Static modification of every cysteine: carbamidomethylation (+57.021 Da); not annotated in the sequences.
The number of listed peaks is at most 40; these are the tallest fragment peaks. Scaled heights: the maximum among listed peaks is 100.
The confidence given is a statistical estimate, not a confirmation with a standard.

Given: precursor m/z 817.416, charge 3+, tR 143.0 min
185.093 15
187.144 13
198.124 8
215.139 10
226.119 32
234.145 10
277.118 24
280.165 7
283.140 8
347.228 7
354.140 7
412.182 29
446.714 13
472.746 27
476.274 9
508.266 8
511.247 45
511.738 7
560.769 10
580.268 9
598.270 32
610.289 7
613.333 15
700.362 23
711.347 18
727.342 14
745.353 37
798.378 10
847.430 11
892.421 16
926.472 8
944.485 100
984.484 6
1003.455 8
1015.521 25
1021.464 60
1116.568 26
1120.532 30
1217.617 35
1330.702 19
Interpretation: PQGEVSFFEVLTTAPFSHELSK, 99%
Chemical formula: C113H168N26O35; Monoisotopic mass: 2449.2165 Da; Backbone bonds with an ion: 18 of 21; Protein match: Long chain fatty acid elongase 6 (elo-6, Q20303)
Assigned peaks:
* 234.145 = y2+
* 347.228 = y3+
* 476.274 = y4+
* 613.333 = y5+
* 700.362 = y6+
* 847.430 = y7+
* 944.485 = y8+
* 472.746 = y8++
* 1015.521 = y9+
* 508.266 = y9++
* 1116.568 = y10+
* 1217.617 = y11+
* 1330.702 = y12+
* 226.119 = b2+
* 283.140 = b3+
* 412.182 = b4+
* 511.247 = b5+
* 745.353 = b7+
* 892.421 = b8+
* 1021.464 = b9+
* 1120.532 = b10+
* 926.472 = y8-H2O+
* 580.268 = b6-H2O+
* 727.342 = b7-H2O+
* 1003.455 = b9-H2O+
* 198.124 = a2+
* 187.144 = internal LT-CO
* 215.139 = internal LT
* 277.118 = internal FE
* 354.140 = internal SHE
* 711.347 = internal PFSHEL

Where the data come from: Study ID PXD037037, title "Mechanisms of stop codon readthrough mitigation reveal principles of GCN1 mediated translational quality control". Organisms in this study: Caenorhabditis elegans and Homo sapiens. Proteolysis was carried out with trypsin. Spectra from Q Exactive HF, fragmentation method HCD.